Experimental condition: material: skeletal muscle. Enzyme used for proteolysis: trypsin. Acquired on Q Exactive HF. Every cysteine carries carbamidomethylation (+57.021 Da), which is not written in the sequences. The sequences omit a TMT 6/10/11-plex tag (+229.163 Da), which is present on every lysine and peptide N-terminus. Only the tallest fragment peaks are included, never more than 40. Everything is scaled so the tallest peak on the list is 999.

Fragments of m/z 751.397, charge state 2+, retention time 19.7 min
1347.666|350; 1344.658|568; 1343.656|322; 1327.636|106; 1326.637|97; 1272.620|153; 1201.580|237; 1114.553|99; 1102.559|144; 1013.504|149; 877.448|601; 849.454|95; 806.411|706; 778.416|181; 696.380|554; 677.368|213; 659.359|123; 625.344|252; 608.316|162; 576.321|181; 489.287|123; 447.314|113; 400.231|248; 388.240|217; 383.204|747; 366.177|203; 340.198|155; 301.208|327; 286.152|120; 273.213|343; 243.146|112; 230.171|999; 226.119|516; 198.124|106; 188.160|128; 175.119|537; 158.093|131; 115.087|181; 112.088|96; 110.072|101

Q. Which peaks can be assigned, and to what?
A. 175.119 is y1 | 400.231 is y3 | 625.344 is y5 | 696.380 is y6 | 1013.504 is y9 | 1114.553 is y10 | 1201.580 is y11 | 301.208 is b1 | 388.240 is b2 | 489.287 is b3 | 576.321 is b4 | 677.368 is b5 | 806.411 is b6 | 877.448 is b7 | 1102.559 is b9 | 158.093 is y1-17 | 286.152 is y2-17 | 383.204 is y3-17 | 608.316 is y5-17 | 659.359 is b5-18 | 273.213 is a1 | 778.416 is a6 | 849.454 is a7 | 198.124 is internal PQ-28 | 226.119 is internal PQ | 112.088 is imm. R-17 | 230.171 is intact tag

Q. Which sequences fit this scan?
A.
1. ASTSTEAPQPQR	0.99

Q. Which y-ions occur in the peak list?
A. y1, y3, y5, y6, y9, y10 and y11.

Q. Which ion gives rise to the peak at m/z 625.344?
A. The ion y5 accounts for m/z 625.344: the last 5 residues (PQPQR), charge 1+.